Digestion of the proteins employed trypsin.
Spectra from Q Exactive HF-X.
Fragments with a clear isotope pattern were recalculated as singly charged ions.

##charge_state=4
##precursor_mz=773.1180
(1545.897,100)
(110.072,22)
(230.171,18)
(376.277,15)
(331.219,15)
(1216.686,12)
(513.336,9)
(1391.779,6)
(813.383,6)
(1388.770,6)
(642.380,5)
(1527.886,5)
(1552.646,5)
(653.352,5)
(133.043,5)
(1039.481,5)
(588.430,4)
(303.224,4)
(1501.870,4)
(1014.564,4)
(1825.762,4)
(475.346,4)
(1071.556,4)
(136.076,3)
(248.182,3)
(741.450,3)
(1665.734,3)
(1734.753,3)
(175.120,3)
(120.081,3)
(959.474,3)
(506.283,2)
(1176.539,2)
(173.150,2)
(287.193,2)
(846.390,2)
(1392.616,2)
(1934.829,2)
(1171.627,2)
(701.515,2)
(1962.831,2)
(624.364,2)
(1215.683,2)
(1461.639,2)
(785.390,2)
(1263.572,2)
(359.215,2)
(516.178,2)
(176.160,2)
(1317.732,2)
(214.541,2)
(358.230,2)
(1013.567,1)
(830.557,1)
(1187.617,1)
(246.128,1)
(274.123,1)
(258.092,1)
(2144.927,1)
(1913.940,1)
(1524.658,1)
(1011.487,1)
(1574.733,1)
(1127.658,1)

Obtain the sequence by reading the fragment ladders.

The precursor sits at m/z 773.1180 with charge 4+, so the neutral mass is 3088.443 Da.

Take water plus a proton (19.018) as the start and read the y series from the C-terminus:
y1 376.277: +357.259 = K(+229.16)
y2 513.336: +137.059 = H
y3 642.380: +129.044 = E
y4 741.450: +99.070 = V
y6 1014.564: +273.114 = maybe C(+57.02) + L/I, or S + W; order not shown
y7 1127.658: +113.094 = L/I
y? 1913.940: +786.282 = residues left unassigned
From the final y ion to the whole peptide (MH+): 1175.51 = residues left unassigned

From a start of one proton (1.007), the b ions read from the N-terminal end:
b1 359.215: +358.208 = E with the terminal +229.16
b2 506.283: +147.068 = F
b3 653.352: +147.069 = F
b4 813.383: +160.031 = C(+57.02)
b6 1039.481: +226.098 = maybe E + P; order not shown
b7 1176.539: +137.058 = H
b8 1263.572: +87.033 = S
b9 1392.616: +129.044 = E
b10 1552.646: +160.030 = C(+57.02)
b11 1665.734: +113.088 = L/I
b12 1825.762: +160.028 = C(+57.02)
b13 1962.831: +137.069 = H

From these steps alone: (tmt)-EFFC(cam)[226.098]HSEC(cam)LC(cam)HL[273.114]VEHK(tmt). L is written for L/I.

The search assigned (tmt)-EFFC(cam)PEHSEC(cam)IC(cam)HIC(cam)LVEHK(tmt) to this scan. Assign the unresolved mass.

The gap of 226.098 is PE, calculated 226.095.
The gap of 273.114 is C(cam)L, calculated 273.115.
The whole peptide comes to 3088.443 Da, against 3088.443 measured.

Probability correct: 99%
Labelled peaks:
376.277  y1
513.336  y2
642.380  y3
741.450  y4
1014.564  y6
1127.658  y7
1913.940  y13
359.215  b1
506.283  b2
653.352  b3
813.383  b4
1039.481  b6
1176.539  b7
1263.572  b8
1392.616  b9
1552.646  b10
1665.734  b11
1825.762  b12
1962.831  b13
624.364  y3-H2O
331.219  a1
785.390  a4
1011.487  a6
1524.658  a10
1934.829  a13
110.072  H immonium
120.081  F immonium
133.043  C(cam) immonium
230.171  tag ion